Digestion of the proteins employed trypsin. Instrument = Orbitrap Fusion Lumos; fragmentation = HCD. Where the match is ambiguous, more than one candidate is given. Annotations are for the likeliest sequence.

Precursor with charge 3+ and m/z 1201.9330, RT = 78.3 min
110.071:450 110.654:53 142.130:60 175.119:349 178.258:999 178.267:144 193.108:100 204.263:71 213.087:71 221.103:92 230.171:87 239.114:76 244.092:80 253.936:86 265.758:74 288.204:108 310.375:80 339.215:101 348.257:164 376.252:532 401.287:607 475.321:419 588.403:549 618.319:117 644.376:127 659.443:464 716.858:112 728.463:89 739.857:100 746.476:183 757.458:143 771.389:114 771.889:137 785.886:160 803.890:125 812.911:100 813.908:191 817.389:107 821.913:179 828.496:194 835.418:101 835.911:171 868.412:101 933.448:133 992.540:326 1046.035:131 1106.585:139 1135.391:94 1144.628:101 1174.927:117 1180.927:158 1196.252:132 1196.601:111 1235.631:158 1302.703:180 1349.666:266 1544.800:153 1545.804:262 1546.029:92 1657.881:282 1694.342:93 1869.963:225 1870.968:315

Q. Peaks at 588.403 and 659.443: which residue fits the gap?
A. Gap of 71.040 observed, consistent with residue mass 71.037 for alanine (A).

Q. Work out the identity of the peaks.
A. 175.119: y(1) +R | 288.204: y(2) +I | 401.287: y(3) +I | 644.376: y(5) +QD | 757.458: y(6) +I | 828.496: y(7) +A | 1144.628: y(10) +TSQ | 1302.703: y(12) +GT | 1544.800: y(15) +GGQ | 1657.881: y(16) +I | 1869.963: y(18) +PD | 376.252: b(1) +(tmtpro)-A | 475.321: b(2) +V | 588.403: b(3) +L | 659.443: b(4) +A | 746.476: b(5) +S | 992.540: b(7) +MD | 1106.585: b(8) +N | 1235.631: b(9) +E | 1349.666: b(10) +N | 817.389: b(12)++ +M(ox)H | 1046.035: y(20)-NH3++ | 728.463: b(5)-H2O | 348.257: a(1) | 1196.252: precursor-NH3+++ | 213.087: internal PD | 221.103: internal HT-H2O | 239.114: internal HT | 244.092: internal NE | 110.071: H immonium | 1545.804: y(15) isotope | 1870.968: y(18) isotope

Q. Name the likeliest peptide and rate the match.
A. (tmtpro)-AVLASMDNENM(ox)HTPDIGGQGTTSQAIQDIIR
Chance of being right: 99%

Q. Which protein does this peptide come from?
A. Isocitrate dehydrogenase [NAD] subunit gamma 1, mitochondrial (Idh3g, P70404), residues 351 to 381.

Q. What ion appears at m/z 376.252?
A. At m/z 376.252: b(1), corresponding to the first residue (A), charge 1+.